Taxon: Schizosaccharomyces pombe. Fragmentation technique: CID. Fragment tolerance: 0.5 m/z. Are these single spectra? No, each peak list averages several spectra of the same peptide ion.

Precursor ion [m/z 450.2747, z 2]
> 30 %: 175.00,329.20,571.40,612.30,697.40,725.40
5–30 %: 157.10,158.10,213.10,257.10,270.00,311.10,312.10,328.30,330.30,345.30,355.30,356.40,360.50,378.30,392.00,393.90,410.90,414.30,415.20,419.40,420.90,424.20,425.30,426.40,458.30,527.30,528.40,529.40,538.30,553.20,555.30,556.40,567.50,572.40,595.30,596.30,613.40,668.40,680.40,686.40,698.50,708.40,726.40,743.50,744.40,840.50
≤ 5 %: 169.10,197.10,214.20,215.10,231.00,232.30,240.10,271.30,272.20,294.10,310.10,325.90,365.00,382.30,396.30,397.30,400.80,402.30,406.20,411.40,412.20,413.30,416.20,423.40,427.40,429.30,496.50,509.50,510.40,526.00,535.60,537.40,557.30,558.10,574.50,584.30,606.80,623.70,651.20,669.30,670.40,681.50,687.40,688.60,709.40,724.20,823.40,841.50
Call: RGDIIGIR
Certainty: firm, 99%
Intensity explained: 55% | Protein match: Lysine--tRNA ligase, cytoplasmic (krs1, Q9UUE6) | Protein's organism: Schizosaccharomyces pombe | Order taken from the database: none
Peak labels: {"157.10": "y1-18", "158.10": "y1-17", "175.00": "y1", "197.10": "b2-17", "311.10": "b3-18", "312.10": "b3-17", "329.20": "b3", "345.30": "y3", "424.20": "b4-18", "458.30": "y4", "538.30": "b5-17", "555.30": "b5", "556.40": "b5 iso1", "571.40": "y5", "572.40": "y5 iso1", "595.30": "b6-17", "596.30": "b6-17 iso1", "612.30": "b6", "613.40": "b6 iso1", "668.40": "y6-18", "686.40": "y6", "687.40": "y6 iso1", "708.40": "b7-17", "709.40": "b7-17 iso1", "725.40": "b7", "743.50": "y7", "744.40": "y7 iso1"}